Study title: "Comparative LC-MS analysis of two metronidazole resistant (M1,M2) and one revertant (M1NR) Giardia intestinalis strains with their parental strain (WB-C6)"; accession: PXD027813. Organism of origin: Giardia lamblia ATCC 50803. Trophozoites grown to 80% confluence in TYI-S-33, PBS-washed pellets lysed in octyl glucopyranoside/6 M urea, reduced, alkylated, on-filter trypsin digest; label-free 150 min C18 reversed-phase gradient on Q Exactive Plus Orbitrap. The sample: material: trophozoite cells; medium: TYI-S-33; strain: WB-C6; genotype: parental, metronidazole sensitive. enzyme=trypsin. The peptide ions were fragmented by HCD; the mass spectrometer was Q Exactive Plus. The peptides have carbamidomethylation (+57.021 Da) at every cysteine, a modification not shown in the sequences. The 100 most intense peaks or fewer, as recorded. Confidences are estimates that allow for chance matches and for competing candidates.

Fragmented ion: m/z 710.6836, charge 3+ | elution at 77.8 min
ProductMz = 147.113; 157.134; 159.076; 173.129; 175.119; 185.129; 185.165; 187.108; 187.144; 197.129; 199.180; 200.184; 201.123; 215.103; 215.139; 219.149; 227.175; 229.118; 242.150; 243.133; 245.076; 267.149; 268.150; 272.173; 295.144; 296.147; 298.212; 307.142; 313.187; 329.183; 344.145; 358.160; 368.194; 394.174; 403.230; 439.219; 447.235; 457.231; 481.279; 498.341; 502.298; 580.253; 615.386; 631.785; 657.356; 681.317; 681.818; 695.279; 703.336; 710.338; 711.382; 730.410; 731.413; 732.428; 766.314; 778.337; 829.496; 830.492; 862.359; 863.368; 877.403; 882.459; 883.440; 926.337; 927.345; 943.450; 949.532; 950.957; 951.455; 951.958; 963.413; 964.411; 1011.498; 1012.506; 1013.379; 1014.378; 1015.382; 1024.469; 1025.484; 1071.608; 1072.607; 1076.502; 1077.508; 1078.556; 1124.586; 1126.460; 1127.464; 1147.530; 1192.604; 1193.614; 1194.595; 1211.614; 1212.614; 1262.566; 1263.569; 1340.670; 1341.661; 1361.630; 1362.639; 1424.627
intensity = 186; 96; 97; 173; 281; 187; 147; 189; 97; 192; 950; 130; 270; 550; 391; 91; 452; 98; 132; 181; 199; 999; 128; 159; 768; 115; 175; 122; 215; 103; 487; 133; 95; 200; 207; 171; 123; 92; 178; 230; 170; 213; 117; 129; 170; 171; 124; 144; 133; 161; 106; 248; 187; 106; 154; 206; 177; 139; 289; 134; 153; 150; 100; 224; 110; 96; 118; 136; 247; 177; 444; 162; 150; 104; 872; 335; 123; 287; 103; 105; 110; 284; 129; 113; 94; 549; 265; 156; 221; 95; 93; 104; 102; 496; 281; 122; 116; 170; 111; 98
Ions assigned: 147.113 -> y1 | 187.108 -> a2 | 215.103 -> b2 | 313.187 -> internal LQA | 344.145 -> b3 | 358.160 -> internal DEL | 394.174 -> y6-H2O^2+ | 439.219 -> b4-H2O | 447.235 -> y3 | 457.231 -> b4 | 631.785 -> y11^2+ | 681.317 -> y12^2+ | 681.818 -> y12^2+ isotope | 963.413 -> y8 | 964.411 -> y8 isotope | 1076.502 -> y9 | 1077.508 -> y9 isotope | 1147.530 -> y10 | 1262.566 -> y11 | 1263.569 -> y11 isotope | 1361.630 -> y12 | 1362.639 -> y12 isotope
Assignment: VDELQALVN(deam)ALTGENDHYK
Confidence: 99%
PTMs: deamidation on N9; Elemental formula: C92H144N24O34; Calculated monoisotopic mass: 2129.0277 Da; Mass error: +0.6 ppm; Intensity explained: 24%; Bond coverage: 10 of 18; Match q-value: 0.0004